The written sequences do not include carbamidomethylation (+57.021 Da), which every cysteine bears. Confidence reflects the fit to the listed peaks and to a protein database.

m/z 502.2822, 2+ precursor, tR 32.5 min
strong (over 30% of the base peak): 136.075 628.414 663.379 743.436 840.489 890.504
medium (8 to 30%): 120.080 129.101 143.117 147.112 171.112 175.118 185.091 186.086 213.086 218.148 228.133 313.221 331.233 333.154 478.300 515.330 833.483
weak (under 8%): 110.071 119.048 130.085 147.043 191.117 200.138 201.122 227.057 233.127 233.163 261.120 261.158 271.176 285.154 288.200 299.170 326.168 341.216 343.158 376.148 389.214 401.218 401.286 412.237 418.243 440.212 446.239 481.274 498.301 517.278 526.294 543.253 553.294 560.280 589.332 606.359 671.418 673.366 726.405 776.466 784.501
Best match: YPDLNLLR, probability 0.50 or YPDLNLIR, probability 0.50
The sequence fits with Ile and with Leu.
Measured neutral mass: 1002.550 Da
Peak assignments (best match): 136.075 [Imm-Y] | 175.118 [y1] | 185.091 [int(PD-CO)] | 200.138 [int(LN-CO)] | 213.086 [int(PD)] | 228.133 [int(LN)] | 233.127 [a2] | 261.120 [b2] | 271.176 [y2-NH3] | 288.200 [y2] | 326.168 [int(PDL)] | 341.216 [int(LNL)] | 343.158 [int(DLN)] | 376.148 [b3] | 401.286 [y3] | 412.237 [y7-NH3(2+)] | 440.212 [int(PDLN)] | 498.301 [y4-NH3] | 515.330 [y4] | 553.294 [int(PDLNL)] | 628.414 [y5] | 726.405 [y6-NH3] | 743.436 [y6] | 840.489 [y7]

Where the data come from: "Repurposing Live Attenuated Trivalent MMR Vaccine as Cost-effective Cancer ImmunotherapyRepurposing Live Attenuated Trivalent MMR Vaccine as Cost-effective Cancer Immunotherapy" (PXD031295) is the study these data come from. organism=Mus musculus. FFPE tumors deparaffinized with xylene, lysed in SDS, reduced, alkylated, FASP trypsin digestion; nanoLC on CSH C18, 60 min gradient; Orbitrap Exploris 480 DDA, MS1 120,000, HCD MS/MS 15,000. Conditions of this sample: strain: Hepa 1-6 syngeneic tumor; material: tumor tissue, formalin-fixed paraffin-embedded. The proteins had been digested by trypsin. MS/MS acquired on Orbitrap Exploris 480.